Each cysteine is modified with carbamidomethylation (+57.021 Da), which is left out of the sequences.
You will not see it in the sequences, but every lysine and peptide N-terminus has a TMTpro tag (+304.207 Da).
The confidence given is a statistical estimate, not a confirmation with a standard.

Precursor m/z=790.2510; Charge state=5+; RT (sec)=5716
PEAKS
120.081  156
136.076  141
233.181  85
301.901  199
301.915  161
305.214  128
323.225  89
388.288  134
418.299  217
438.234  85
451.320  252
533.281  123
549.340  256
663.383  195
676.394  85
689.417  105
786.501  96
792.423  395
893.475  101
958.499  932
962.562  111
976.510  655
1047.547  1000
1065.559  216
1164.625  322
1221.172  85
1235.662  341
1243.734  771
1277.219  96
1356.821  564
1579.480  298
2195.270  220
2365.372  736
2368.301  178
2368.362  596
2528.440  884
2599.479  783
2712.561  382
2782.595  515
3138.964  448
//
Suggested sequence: LMNETTAVALAYGIYKQDLPALEEKPR, 99%
Molecular formula: C160[13C]21H295N37[15N]6O51S
Calculated mass: 3946.2059 Da
Intensity explained: 65%
Cleavages seen: 15 of 26
Residues whose order the peaks leave open: T6-A7, G13-I14, Y15-D18, P20-L22, E23-R27
Peak identities:
136.08  Y immonium
305.21  whole tag
418.30  b1
549.34  b2
663.38  b3
676.39  int(KQD)
792.42  b4
893.48  b5
962.56  y5
976.51  b6-H2O
1047.55  b7-H2O
1065.56  b7
1164.63  b8
1235.66  b9
1243.73  y8
1356.82  y9
2195.27  y13
2365.37  y15
2528.44  y16
2599.48  y17
2712.56  y18

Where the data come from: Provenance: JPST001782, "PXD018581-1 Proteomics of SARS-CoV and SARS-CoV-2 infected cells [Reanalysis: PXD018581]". Proteins were proteolysed with trypsin. MS used: Q Exactive HF-X.